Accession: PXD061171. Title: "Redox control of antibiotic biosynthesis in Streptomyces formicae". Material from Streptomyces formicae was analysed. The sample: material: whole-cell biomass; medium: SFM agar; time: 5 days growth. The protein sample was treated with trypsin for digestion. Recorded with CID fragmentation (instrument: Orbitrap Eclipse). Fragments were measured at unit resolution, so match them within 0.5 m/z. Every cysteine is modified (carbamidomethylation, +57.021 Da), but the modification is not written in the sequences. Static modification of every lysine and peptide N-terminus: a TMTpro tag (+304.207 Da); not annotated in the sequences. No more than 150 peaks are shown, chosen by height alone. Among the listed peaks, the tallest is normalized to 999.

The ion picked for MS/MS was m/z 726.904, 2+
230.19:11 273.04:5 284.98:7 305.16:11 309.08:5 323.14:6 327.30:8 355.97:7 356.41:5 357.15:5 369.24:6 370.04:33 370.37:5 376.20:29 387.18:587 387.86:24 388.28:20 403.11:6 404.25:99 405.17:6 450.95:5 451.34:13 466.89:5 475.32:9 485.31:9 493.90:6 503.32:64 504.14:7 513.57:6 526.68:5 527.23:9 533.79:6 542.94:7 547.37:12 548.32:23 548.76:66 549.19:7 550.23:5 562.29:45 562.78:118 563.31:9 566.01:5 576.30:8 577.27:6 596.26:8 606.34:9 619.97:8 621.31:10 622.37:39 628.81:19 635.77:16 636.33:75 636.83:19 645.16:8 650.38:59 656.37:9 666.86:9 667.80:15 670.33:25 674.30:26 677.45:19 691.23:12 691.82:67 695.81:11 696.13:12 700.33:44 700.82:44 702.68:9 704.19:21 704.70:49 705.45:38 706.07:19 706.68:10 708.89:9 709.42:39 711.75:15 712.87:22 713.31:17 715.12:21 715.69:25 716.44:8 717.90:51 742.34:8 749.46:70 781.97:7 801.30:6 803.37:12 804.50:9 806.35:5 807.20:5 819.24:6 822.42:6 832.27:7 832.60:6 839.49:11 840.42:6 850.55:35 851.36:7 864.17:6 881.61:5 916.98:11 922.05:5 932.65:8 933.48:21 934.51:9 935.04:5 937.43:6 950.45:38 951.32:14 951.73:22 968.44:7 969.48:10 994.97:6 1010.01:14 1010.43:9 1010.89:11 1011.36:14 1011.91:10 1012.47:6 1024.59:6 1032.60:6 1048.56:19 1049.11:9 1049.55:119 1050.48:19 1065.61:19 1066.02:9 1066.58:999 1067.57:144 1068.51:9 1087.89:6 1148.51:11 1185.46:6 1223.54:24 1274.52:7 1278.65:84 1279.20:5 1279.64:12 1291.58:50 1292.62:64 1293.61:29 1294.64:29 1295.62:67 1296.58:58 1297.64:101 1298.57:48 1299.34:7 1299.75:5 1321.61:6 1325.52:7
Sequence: VVFVTTDPDR, probability 0.99
Mods: only the fixed ones
Calculated mass: 1451.7945 Da
Backbone bonds with an ion: 7 of 9
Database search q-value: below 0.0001
Taxon: Streptomyces formicae
Neutral mass: 1451.793 Da
Labelled peaks: y(3) (387.18), y(6) (704.19), y(8) (950.45), y(9) (1049.55), b(1) (404.25), b(2) (503.32), b(3) (650.38), b(4) (749.46), b(5) (850.55), b(7) (1066.58), b(9) (1278.65), a(1) (376.20), a(3) (622.37), p-H2O 2+ (717.90), b(1) isotope (405.17), b(2) isotope (504.14), b(5) isotope (851.36), y(8) isotope (951.32), y(9) isotope (1050.48), b(7) isotope (1067.57)